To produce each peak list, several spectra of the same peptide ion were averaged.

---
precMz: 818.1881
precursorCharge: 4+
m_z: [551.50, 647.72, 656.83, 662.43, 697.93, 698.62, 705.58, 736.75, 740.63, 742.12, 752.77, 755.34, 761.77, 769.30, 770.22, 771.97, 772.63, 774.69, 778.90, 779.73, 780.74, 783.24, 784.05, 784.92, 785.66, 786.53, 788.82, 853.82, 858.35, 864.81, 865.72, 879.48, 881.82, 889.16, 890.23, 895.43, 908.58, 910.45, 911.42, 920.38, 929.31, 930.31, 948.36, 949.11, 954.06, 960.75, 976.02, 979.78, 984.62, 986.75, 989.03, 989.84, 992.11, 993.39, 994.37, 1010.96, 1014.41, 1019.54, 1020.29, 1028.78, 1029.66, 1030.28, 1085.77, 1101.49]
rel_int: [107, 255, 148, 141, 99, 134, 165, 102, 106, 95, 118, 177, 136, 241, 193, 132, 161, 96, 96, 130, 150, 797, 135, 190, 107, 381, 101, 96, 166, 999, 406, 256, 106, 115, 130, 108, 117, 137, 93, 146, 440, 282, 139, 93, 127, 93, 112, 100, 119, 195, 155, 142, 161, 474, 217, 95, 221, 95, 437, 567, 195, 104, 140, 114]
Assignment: LVSIDATSENALAQEYGITGYPTLILFNKK
Match probability: 90%
Modified residues: none | Backbone bonds with an ion: 7 of 29
Assigned peaks: 783.24 y(14)++ | 864.81 y(15)++ | 929.31 y(16)++ | 993.39 y(17)++ | 1028.78 y(18)++ | 1101.49 b(11) | 771.97 b(15)++ | 989.03 b(19)++

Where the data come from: Sample source (organism): Plasmodium falciparum. Ions fragmented via CID. Fragment m/z values are accurate only to about 0.5.